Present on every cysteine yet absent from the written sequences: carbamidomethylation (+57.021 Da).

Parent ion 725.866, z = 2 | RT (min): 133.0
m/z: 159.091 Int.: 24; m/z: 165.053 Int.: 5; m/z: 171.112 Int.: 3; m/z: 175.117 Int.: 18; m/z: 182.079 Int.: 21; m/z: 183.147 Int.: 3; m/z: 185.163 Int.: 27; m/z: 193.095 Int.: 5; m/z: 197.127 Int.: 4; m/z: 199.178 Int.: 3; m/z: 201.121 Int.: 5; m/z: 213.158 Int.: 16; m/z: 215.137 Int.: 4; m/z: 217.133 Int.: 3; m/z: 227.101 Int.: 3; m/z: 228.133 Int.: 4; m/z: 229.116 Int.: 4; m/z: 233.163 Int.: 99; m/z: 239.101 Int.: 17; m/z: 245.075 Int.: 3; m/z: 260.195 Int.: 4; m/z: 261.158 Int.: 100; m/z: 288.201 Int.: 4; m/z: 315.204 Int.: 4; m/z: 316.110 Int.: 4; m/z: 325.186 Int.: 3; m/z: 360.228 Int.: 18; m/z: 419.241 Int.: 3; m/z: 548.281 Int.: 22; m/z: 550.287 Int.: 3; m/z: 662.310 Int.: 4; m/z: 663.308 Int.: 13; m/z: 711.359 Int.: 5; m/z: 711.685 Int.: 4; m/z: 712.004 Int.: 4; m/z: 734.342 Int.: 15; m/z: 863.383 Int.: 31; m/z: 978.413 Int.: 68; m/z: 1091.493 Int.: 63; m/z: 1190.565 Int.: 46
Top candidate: FLVLDEADEMLR, 0.99
Theoretical neutral mass: 1449.7174 Da; Share of listed intensity explained: 81%; Cleavages seen: 10 of 11
Fragment ions: b2 = 261.16 | a2 = 233.16 | y8 = 978.41 | y9 = 1091.49 | y10 = 1190.57 | y7 = 863.38 | int LV-CO = 185.16 | y4 = 548.28 | b3 = 360.23 | y1 = 175.12 | int LV = 213.16 | y6 = 734.34 | y5 = 663.31 | int LD-CO = 201.12 | int DEA = 316.11 | y2 = 288.20 | int LD = 229.12 | y3 = 419.24 | int DE = 245.08

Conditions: The proteins had been digested by trypsin. Recorded on Q Exactive.